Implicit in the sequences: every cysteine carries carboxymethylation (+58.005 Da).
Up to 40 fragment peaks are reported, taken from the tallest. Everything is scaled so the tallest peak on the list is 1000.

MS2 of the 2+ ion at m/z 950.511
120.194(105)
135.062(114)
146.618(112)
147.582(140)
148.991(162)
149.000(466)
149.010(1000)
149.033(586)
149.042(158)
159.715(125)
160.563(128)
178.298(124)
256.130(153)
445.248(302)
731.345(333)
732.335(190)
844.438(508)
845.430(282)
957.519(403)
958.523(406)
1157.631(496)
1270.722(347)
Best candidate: SSVAADVISLLLNGDGGVGR - 0.90
Monoisotopic mass: 1899.0062 Da
Share of listed intensity explained: 44%
Bonds covered: 6 of 19
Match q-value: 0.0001
Measured neutral mass: 1899.007 Da
Order not shown by the fragments: S1-V7, S9-L10, N13-D15, G16-R20
Assignments:
120.194(105) "none"
135.062(114) "none"
146.618(112) "none"
147.582(140) "none"
148.991(162) "none"
149.000(466) "none"
149.010(1000) "none"
149.033(586) "none"
149.042(158) "none"
159.715(125) "none"
160.563(128) "none"
178.298(124) "none"
256.130(153) "b3-H2O"
445.248(302) "y5"
731.345(333) "y8"
732.335(190) "none"
844.438(508) "y9"
845.430(282) "none"
957.519(403) "y10"
958.523(406) "y10 isotope"
1157.631(496) "y12"
1270.722(347) "y13"

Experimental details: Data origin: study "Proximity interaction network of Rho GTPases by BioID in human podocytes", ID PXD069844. The biological source of the sample is Homo sapiens. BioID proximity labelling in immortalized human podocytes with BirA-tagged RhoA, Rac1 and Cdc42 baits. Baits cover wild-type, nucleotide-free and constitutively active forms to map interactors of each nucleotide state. Sample conditions: material: immortalized podocytes, streptavidin pulldown. Digestion of the proteins employed trypsin. Spectra from Orbitrap Fusion.